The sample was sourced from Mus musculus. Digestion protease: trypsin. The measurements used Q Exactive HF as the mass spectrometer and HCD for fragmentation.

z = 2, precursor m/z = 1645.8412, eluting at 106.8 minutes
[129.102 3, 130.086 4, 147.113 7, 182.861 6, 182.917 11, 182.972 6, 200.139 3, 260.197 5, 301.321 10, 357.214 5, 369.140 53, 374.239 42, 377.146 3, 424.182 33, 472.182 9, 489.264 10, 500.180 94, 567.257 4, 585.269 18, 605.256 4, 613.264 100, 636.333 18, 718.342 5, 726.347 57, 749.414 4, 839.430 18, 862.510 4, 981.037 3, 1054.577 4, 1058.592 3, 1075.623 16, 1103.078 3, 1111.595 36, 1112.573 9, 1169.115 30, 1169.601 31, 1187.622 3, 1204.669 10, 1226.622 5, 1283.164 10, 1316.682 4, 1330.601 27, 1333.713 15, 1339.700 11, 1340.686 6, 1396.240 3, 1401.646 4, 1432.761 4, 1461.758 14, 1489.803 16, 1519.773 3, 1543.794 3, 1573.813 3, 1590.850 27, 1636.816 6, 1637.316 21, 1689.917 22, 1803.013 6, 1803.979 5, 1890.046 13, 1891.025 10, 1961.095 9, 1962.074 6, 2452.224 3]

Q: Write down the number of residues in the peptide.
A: Length: 30 residues.

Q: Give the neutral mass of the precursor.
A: Evaluating 2 × (m/z − 1.00728) gives 3289.668 Da.

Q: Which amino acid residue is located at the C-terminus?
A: That is lysine (K).

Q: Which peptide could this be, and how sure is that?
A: [-17.0265]-QAADMILLDDNFASIVTGVEEGRLIFDNLK - very strong, 99%

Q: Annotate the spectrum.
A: 613.26 -> b6; 500.18 -> b5; 726.35 -> b7; 369.14 -> b4; 374.24 -> y3; 1111.60 -> y20(2+); 1169.12 -> y21(2+); 1590.85 -> y14; 1330.60 -> b12; 1689.92 -> y15; 1637.32 -> parent-NH3(2+); 636.33 -> y5; 585.27 -> a6; 839.43 -> b8; 1489.80 -> y13; 1075.62 -> y9; 1333.71 -> y11; 1461.76 -> y26(2+); 1890.05 -> y17; 1339.70 -> y24(2+); 1283.16 -> y23(2+); 1204.67 -> y10; 489.26 -> y4; 472.18 -> a5; 1961.10 -> y18; 147.11 -> y1; 1636.82 -> parent-H2O(2+); 1803.01 -> y16; 1226.62 -> y22(2+); 357.21 -> y3-NH3; 260.20 -> y2; 1316.68 -> y11-NH3; 749.41 -> y6; 862.51 -> y7; 1054.58 -> y19(2+); 1432.76 -> y12; 130.09 -> y1-NH3; 1401.65 -> b13; 981.04 -> y18(2+); 1396.24 -> y25(2+); 1573.81 -> y14-NH3; 1103.08 -> y20-NH3(2+); 129.10 -> y1-H2O; 2452.22 -> y22; 377.15 -> int DNF; 1058.59 -> y9-NH3

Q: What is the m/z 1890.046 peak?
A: The ion observed at m/z 1890.046 is y17. It represents the last 17 residues (SIVTGVEEGRLIFDNLK), charge 1+.

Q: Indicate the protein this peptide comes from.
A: Sodium/potassium-transporting ATPase subunit alpha-1 (Atp1a1, Q8VDN2), residues 744 to 773; the same sequence is also encoded elsewhere (other genes: 3).

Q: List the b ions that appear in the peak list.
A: b4, b5, b6, b7, b8, b12 and b13.